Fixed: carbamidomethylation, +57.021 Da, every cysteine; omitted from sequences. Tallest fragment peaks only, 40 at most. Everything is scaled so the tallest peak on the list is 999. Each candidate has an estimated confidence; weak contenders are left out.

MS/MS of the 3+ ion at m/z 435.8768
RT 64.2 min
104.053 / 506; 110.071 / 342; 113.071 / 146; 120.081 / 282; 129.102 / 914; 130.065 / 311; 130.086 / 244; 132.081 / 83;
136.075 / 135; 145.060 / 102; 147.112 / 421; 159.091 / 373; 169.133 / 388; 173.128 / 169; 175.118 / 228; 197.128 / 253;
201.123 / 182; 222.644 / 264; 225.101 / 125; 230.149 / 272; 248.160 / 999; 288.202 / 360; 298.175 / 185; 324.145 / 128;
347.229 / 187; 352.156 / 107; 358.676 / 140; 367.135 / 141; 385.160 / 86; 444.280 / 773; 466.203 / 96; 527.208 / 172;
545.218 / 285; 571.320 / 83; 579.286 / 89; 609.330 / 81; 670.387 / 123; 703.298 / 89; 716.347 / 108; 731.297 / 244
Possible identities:
1) DGDKEWMPVTK (99%)
Calculated mass: 1304.6071 Da
Precursor mass error: +1.1 ppm
Share of listed intensity explained: 69%
Cleavages seen: 6 of 10
Organism: Mytilus edulis
Measured neutral mass: 1304.609 Da
Explained peaks:
| m/z | ion |
|---|---|
| 248.160 | y2 |
| 129.102 | y1-H2O |
| 444.280 | y4 |
| 104.053 | M immonium |
| 147.112 | y1 |
| 169.133 | internal-PV-CO |
| 159.091 | W immonium |
| 545.218 | b5 |
| 230.149 | y2-H2O |
| 222.644 | y4²⁺ |
| 197.128 | internal-PV |
| 130.086 | y1-NH3 |
| 731.297 | b6 |
| 347.229 | y3 |
| 298.175 | internal-PVT |
| 201.123 | internal-VT |
| 527.208 | b5-H2O |
| 173.128 | internal-VT-CO |
| 145.060 | a2 |
| 703.298 | a6 |

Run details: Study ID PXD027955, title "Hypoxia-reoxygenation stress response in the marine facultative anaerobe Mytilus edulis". In terms of species, the sample is from Mytilus edulis. The peptides come from proteins digested with trypsin. Spectra were acquired on Q Exactive.